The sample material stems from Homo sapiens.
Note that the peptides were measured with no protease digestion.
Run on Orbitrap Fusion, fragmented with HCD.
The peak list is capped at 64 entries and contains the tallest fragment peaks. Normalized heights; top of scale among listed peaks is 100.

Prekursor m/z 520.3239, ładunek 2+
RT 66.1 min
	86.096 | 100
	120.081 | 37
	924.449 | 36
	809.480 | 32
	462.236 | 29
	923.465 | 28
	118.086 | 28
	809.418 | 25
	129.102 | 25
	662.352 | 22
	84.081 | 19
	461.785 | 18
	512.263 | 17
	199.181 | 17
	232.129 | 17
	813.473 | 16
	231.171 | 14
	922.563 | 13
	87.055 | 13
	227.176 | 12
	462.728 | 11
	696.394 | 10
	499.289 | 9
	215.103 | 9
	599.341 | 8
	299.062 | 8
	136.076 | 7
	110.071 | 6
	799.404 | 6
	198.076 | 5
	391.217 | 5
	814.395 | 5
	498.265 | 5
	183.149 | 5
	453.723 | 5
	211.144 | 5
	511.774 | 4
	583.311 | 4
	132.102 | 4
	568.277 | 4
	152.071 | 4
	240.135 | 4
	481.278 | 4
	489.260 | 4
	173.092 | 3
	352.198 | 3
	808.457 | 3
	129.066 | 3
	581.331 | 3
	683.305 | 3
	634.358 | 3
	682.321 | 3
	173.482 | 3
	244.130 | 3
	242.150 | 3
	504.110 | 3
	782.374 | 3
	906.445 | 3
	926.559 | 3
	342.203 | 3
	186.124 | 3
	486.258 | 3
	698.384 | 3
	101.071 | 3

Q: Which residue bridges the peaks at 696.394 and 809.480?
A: Gap: 113.086 | Match: leucine or isoleucine (L/I) | Residue mass: 113.084

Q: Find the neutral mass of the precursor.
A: 1038.633 Da, from (m/z − 1.00728) × 2.

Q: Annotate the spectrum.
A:
ion	m/z
y1	118.086
y2	231.171
y7	813.473
y8	926.559
b2	227.176
b3	342.203
b5	599.341
b6	696.394
b7	809.480
b8	922.563
b8^2+	461.785
b5-18	581.331
a2	199.181
LDKE internal	486.258
Imm-K-17	84.081
Imm-L/I	86.096

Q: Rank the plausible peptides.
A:
  ILDKEPIIV [99%]
Probably mixed in: AGIKEYFNV [z=2] - b2 129.066, y2 232.129, b3 242.150, b5 499.289, b6 662.352, y6 799.404, b7 809.418, b8 923.465